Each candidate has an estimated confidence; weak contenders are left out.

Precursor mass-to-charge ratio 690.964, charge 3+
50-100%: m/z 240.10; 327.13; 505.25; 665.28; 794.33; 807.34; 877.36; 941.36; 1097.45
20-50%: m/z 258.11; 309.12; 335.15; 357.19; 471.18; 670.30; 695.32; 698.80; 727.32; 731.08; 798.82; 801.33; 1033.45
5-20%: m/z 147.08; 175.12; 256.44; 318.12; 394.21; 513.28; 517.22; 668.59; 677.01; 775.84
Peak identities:
175.12,y1
240.10,b2-H2O
258.11,b2
318.12,y2-NH3
327.13,b3-H2O
335.15,y2
357.19,int. GGK[+114.0429]
471.18,y7 2+
505.25,y4
517.22,int. C[+57.0215]GGK[+114.0429]
665.28,y5
670.30,y10 2+
695.32,y12-CH4SO 2+
698.80,y11 2+
727.32,y12 2+
794.33,y6
798.82,y13-NH3 2+
807.34,y13 2+
877.36,y7-CH4SO
941.36,y7
1033.45,y9-CH4SO
1097.45,y9
Putative IDs:
  EQSLC[+57.0215]GGK[+114.0429]GVM[+15.9949]EC[+57.0215]GIC[+57.0215]R, confident
PTMs: carbamidomethylation on C5, a diglycine remnant of ubiquitin on K8, oxidation on M11, carbamidomethylation on C13 and carbamidomethylation on C16
Chemical formula: C79H135N27O30S4
Cleavages seen: 12 of 16
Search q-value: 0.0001
Order not fixed by the main ion series: E1-Q2, S3-L4, G9-V10, G14-I15

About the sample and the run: Material from Mus musculus was analysed. Recorded for this sample: material: macrophages; treatment: lipopolysaccharide; extract: K-ε-GG ubiquitin remnant peptide enrichment. Enzymatic digestion was performed using trypsin. The fragmentation method was HCD, and the measurements were made on Q Exactive.